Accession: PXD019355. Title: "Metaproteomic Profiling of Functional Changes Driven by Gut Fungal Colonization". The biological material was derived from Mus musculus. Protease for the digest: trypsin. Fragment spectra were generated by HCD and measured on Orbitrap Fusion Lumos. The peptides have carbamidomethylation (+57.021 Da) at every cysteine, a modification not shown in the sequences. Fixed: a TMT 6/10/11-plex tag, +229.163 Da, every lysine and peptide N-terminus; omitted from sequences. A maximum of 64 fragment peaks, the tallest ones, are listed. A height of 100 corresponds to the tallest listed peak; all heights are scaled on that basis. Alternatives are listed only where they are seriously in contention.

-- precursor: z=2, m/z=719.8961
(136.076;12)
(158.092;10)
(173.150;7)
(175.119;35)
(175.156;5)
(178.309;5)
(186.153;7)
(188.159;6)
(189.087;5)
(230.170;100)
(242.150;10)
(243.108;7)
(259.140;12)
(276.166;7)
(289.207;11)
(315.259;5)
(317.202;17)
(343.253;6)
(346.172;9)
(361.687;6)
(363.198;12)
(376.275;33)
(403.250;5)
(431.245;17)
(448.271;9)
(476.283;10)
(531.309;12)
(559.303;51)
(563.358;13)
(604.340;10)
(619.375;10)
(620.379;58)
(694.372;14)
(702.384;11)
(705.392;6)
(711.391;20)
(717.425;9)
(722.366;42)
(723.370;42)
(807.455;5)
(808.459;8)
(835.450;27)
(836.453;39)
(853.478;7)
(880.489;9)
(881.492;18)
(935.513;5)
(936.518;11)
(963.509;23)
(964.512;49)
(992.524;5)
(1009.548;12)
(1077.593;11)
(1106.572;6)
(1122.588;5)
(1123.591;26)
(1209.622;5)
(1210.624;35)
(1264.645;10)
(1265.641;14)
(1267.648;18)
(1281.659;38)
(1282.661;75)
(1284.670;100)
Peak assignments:
175.119 → y1
276.166 → y2
363.198 → y3
476.283 → y4
604.340 → y5
717.425 → y6
880.489 → y7
1122.588 → y9
317.202 → b1
431.245 → b2
559.303 → b3
722.366 → b4
835.450 → b5
963.509 → b6
158.092 → y1-NH3
259.140 → y2-NH3
346.172 → y3-NH3
289.207 → a1
403.250 → a2
531.309 → a3
694.372 → a4
807.455 → a5
935.513 → a6
136.076 → Imm-Y
230.170 → tag ion
Top hit: SNQYLQISTR (99%)
Modified residues: only the fixed ones
Monoisotopic mass: 1437.7779 Da
Matched intensity: 38%
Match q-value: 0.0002
From protein: Sucrase-isomaltase, intestinal (Sis, F8VQM5)
Precursor neutral mass: 1437.778 Da
Specificity: one end was not made by the enzyme